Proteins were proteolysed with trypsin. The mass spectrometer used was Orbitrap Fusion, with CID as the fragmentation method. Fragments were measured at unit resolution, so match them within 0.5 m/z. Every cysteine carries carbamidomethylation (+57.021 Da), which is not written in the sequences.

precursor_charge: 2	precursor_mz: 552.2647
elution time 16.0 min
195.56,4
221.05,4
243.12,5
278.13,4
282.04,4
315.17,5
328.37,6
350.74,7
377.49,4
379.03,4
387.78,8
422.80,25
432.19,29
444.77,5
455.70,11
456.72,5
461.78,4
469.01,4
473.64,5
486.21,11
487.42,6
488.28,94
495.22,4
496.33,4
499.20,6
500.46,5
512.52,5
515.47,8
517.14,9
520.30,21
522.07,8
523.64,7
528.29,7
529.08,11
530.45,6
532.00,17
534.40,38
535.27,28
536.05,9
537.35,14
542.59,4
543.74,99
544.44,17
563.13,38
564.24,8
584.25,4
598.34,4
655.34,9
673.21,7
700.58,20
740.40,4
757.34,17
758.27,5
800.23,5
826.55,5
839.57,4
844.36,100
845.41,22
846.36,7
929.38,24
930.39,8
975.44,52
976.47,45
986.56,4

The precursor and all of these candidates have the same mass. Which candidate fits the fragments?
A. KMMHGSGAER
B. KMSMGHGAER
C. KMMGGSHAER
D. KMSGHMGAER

Best fit: D
Matched ions (b and y): 8 for A, 10 for B, 8 for C and 13 for D.

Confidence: 99%
Fragment assignments: 243.12 b2-17; 350.74 y6(2+); 422.80 y8(2+); 432.19 y4; 488.28 y9(2+); 563.13 y5; 564.24 y5 M+1; 655.34 b6-17; 740.40 y7-17; 757.34 y7; 758.27 y7 M+1; 844.36 y8; 845.41 y8 M+1; 929.38 b9; 930.39 b9 M+1; 975.44 y9